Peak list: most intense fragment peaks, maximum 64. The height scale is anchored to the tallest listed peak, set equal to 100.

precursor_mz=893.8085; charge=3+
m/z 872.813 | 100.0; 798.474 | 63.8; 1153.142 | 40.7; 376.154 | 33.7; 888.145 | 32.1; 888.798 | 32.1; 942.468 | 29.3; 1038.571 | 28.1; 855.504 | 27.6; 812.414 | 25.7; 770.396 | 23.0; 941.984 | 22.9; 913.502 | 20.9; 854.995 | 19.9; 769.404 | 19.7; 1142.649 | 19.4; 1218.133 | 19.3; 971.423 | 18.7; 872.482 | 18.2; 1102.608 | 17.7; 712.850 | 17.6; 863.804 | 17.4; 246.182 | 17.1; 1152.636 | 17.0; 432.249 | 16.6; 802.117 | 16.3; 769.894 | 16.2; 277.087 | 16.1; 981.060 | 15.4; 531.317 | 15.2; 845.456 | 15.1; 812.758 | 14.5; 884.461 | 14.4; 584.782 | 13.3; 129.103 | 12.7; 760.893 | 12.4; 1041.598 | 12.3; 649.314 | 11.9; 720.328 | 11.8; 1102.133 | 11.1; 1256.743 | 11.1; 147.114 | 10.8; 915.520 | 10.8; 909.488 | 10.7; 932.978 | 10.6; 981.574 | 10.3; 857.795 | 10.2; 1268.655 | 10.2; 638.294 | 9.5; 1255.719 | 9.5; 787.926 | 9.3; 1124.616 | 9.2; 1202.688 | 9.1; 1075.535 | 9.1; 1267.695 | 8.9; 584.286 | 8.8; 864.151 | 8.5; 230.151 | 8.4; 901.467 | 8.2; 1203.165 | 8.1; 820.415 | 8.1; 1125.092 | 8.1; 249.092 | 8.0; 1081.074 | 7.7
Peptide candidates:
- M(+15.99)EVTKDNHPVEKLTKDPAVVGEVK (99%)
PTMs: oxidation on M1
Molecular formula: C116H195N31O39S
Calculated mass: 2678.3949 Da
Precursor error: +3.3 ppm
Backbone bonds with an ion: 14 of 23
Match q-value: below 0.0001
Protein: NADH-quinone oxidoreductase subunit B (nuoB, A0A1M6KVK7)
Residues: 1-24
Measured neutral mass: 2678.404 Da
Ions assigned: y1-H2O at 129.103, y1 at 147.114, y2 at 246.182, a2 at 249.092, b2 at 277.087, b3 at 376.154, y4 at 432.249, y5 at 531.317, b10²⁺ at 584.286, b12²⁺ at 712.850, b6 at 720.328, y8 at 798.474, y16²⁺ at 854.995, y16²⁺+i at 855.504, prec-CH4SO³⁺ at 872.482, prec-NH3³⁺ at 888.145, y9 at 913.502, b8 at 971.423, y10 at 1041.598, y11 at 1142.649, y21²⁺ at 1152.636, y21²⁺+i at 1153.142, y12 at 1255.719

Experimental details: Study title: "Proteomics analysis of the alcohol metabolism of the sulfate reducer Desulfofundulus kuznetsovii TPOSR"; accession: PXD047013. Sample species: Desulfofundulus sp. TPOSR. Experimental condition: strain: TPOSR (DSM 110707); genome: GCF_011393055.1; material: cells; treatment: lactate (20 mM) as electron donor; time: mid-exponential phase. Proteolysis was carried out with trypsin. Spectra were acquired by HCD fragmentation; the instrument was Orbitrap Exploris 480.